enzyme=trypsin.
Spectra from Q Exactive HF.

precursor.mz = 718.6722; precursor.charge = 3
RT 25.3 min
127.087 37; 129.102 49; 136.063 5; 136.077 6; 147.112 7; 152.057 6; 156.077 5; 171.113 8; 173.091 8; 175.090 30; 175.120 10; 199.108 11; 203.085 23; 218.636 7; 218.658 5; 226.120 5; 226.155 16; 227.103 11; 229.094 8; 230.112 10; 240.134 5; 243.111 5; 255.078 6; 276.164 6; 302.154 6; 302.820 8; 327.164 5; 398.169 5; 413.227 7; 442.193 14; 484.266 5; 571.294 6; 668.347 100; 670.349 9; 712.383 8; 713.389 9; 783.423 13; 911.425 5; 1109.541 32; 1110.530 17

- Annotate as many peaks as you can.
  175.120 (y1) | 276.164 (y2) | 413.227 (y3) | 484.266 (y4) | 571.294 (y5) | 668.347 (y6) | 911.425 (y8) | 1109.541 (y10) | 203.085 (b2) | 302.154 (b3) | 175.090 (a2) | 171.113 (TP-CO internal) | 173.091 (AT internal) | 199.108 (TP internal) | 229.094 (NN internal) | 230.112 (TQ internal) | 243.111 (QN internal) | 327.164 (PTQ internal) | 442.193 (PTQD internal)

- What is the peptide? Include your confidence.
  AMVNNTQNATPTQDPSAHTR [99%]

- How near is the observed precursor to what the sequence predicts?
  The deviation from the calculated m/z of 718.6713 is +1.3 ppm.

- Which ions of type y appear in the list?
  y1, y2, y3, y4, y5, y6, y8 and y10.

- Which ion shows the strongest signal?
  m/z 668.347 represents y6, namely the last 6 residues (PSAHTR), charge 1+.

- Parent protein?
  WD repeat-containing protein 75 second beta-propeller domain-containing protein (CNMCM8927_006903, A0AAN5YPM9, Aspergillus lentulus), residues 51 to 70; number of other genes with the same peptide: 2.